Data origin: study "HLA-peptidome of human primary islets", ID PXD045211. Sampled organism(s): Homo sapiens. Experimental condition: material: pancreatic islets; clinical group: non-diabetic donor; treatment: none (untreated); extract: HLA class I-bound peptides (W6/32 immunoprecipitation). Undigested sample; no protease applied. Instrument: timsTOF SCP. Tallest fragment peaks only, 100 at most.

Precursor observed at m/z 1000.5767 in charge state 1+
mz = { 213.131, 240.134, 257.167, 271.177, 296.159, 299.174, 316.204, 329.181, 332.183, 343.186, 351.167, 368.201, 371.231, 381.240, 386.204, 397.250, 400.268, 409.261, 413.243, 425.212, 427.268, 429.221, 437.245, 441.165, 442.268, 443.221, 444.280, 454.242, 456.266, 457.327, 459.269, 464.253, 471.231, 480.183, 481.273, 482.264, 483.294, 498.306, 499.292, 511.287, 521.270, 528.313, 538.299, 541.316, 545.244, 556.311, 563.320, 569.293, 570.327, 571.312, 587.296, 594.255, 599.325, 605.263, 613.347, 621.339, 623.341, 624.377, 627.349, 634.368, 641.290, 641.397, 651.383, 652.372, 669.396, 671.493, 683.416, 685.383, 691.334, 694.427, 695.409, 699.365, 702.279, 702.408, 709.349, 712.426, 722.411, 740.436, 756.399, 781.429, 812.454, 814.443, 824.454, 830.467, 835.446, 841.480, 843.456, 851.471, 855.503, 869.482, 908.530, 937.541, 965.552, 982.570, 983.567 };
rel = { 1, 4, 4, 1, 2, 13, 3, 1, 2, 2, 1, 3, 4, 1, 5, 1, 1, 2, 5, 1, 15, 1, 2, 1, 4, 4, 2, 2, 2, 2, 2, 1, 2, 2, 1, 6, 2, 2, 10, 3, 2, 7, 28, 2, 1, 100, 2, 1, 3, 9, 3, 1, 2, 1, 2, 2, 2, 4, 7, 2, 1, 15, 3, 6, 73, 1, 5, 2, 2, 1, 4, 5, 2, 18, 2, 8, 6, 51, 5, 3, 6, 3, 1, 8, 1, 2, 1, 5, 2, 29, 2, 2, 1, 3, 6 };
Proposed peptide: GLQKEIAEL, very high, 99%
Calculated mass: 999.5601 Da
Cleavages seen: 7 of 8
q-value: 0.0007
Observed mass: 999.569 Da
Order not shown by the fragments: G1-L2
Fragment assignments: 332.18 [y3] | 702.41 [y6] | 830.47 [y7] | 299.17 [b3] | 427.27 [b4] | 556.31 [b5] | 669.40 [b6] | 740.44 [b7] | 869.48 [b8] | 685.38 [y6-NH3] | 812.45 [y7-H2O] | 409.26 [b4-H2O] | 538.30 [b5-H2O] | 651.38 [b6-H2O] | 652.37 [b6-NH3] | 851.47 [b8-H2O] | 271.18 [a3] | 528.31 [a5] | 641.40 [a6] | 841.48 [a8] | 982.57 [p-H2O] | 257.17 [QK internal] | 368.20 [QKE-H2O internal] | 371.23 [KEI internal] | 386.20 [QKE internal] | 442.27 [KEIA internal] | 443.22 [EIAE internal] | 499.29 [LQKE internal]